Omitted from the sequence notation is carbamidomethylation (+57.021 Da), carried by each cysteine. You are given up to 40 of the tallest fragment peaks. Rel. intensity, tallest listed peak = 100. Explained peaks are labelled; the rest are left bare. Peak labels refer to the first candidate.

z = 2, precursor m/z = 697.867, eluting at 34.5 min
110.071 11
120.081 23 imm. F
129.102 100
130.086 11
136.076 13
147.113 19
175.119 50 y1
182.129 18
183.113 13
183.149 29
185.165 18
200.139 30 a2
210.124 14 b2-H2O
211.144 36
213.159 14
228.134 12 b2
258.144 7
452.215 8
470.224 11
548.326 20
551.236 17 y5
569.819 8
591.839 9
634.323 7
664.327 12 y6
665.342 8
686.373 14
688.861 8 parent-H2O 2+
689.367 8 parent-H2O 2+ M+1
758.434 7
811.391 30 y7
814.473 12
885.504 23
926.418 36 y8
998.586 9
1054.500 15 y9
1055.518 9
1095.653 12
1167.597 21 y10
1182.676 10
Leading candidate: QVLKDFLSSSDR
P(correct): 99%
Modified residues: none; Formula: C60H99N17O21; Bonds covered: 7 of 11; Observed mass: 1393.719 Da

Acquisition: Experimental condition: run type: standard. Fragmented by HCD. The sample consists of synthetic peptides.